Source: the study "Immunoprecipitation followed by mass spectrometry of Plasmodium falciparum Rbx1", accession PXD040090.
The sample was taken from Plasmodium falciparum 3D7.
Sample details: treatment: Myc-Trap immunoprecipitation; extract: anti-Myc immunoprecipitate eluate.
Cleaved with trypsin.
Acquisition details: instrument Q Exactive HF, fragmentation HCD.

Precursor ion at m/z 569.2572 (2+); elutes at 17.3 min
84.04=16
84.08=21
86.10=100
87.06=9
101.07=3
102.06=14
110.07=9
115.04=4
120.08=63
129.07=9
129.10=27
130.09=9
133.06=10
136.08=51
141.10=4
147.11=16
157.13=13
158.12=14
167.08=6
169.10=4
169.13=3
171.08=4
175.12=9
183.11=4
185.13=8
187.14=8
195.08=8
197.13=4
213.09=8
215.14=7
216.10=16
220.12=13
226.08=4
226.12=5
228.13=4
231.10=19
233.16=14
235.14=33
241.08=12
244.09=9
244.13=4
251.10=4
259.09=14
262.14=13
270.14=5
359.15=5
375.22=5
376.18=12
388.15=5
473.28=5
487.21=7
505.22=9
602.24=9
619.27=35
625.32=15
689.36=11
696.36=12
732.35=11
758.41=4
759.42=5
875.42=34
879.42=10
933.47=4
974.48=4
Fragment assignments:
84.04 → imm E-H2O
84.08 → imm K-NH3
86.10 → imm L/I
87.06 → imm N
102.06 → a1
120.08 → imm F
129.10 → y1-H2O
130.09 → y1-NH3
147.11 → y1
216.10 → internal-NE-CO
226.08 → internal-NE-H2O
228.13 → internal-IN
231.10 → a2
241.08 → b2-H2O
244.09 → internal-NE
244.13 → y2-H2O
259.09 → b2
262.14 → y2
359.15 → y3-NH3
376.18 → y3
388.15 → b3-H2O
487.21 → y4-H2O
505.22 → y4
602.24 → y5-NH3
619.27 → y5
732.35 → y6
879.42 → y7
Candidates:
* EEFINENDK (confident)
Modifications: none
Monoisotopic mass: 1136.4986 Da
Precursor error: +1.1 ppm
Matched intensity: 57%
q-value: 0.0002
Source protein: Erythrocyte membrane-associated antigen (PF3D7_0703500, Q8IC35)
Organism: Plasmodium falciparum
Measured neutral mass: 1136.500 Da
Order taken from the database: none